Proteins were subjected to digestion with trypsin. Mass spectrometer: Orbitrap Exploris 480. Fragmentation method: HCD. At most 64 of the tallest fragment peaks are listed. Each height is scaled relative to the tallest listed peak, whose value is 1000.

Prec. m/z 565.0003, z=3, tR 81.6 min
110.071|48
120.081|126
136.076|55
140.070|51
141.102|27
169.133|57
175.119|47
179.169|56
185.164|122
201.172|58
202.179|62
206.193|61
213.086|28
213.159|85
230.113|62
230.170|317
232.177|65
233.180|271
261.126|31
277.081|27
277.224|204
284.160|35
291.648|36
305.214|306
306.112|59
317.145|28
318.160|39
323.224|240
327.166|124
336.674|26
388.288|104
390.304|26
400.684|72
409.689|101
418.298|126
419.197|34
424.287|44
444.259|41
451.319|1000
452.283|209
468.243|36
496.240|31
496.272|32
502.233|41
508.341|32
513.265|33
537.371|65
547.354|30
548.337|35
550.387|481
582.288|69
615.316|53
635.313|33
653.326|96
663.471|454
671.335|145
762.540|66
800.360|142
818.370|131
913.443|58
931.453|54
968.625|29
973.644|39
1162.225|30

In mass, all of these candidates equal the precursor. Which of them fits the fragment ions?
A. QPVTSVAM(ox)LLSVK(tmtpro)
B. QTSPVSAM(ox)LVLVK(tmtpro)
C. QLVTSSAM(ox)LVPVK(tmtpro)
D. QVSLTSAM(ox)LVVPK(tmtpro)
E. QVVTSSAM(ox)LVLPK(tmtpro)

(B)
Per candidate, the matched b and y ions number 3 for A, 11 for B, 2 for C, 1 for D and 1 for E.

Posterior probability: 99%
Assigned peaks: 185.164 [internal LV-CO], 213.086 [b2-NH3], 213.159 [internal LV], 230.113 [b2], 261.126 [internal M(ox)L], 284.160 [internal SPV], 305.214 [cleaved tag], 306.112 [internal SAM(ox)], 317.145 [b3], 419.197 [internal SAM(ox)L], 451.319 [y1], 496.240 [b5-NH3], 502.233 [internal PVSAM(ox)], 513.265 [b5], 547.354 [y7^2+], 550.387 [y2], 582.288 [b6-H2O], 615.316 [internal PVSAM(ox)L], 653.326 [b7-H2O], 663.471 [y3], 671.335 [b7], 762.540 [y4], 800.360 [b8-H2O], 818.370 [b8], 913.443 [b9-H2O], 931.453 [b9]